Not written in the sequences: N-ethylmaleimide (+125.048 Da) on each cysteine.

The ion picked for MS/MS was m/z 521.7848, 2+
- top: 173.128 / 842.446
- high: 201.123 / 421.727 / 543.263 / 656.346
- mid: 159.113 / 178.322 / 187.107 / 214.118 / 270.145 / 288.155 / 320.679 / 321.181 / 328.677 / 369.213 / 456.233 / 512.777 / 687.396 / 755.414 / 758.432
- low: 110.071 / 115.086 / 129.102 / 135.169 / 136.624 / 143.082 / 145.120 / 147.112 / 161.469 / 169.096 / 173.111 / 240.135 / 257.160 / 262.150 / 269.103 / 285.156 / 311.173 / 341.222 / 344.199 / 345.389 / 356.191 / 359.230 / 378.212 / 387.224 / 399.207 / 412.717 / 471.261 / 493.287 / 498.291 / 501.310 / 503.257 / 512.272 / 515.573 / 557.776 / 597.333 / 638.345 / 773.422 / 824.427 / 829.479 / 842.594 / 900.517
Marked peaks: y2 at 262.150 | y3 at 399.207 | y4 at 456.233 | y5 at 543.263 | y6 at 656.346 | y6^2+ at 328.677 | y7 at 755.414 | y7^2+ at 378.212 | y8 at 842.446 | y8^2+ at 421.727 | y9^2+ at 471.261 | b2 at 201.123 | b3 at 288.155 | b4 at 387.224 | b3-H2O at 270.145 | b4-H2O at 369.213 | a2 at 173.128 | a4 at 359.230 | precursor-H2O^2+ at 512.777 | int(VS-CO) at 159.113 | int(VS-H2O) at 169.096 | int(VS) at 187.107 | Imm-H at 110.071
Match: TVSVLSGHSR
Posterior probability: 99%
Not ruled out: none
Formula: C43H75N15O15 | Intensity explained: 76% | Bonds covered: 8 of 9 | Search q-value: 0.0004 | Residues the ladder does not order: S9-R10

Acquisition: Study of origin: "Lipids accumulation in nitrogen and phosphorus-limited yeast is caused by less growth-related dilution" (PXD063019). Species listed for the study: Yarrowia lipolytica and Rhodotorula toruloides. Recorded for this sample: strain: IFO0880; material: cells; method: label-free data-dependent acquisition, Orbitrap Fusion Lumos. Protein digestion was performed with trypsin. Peptides were fragmented with HCD.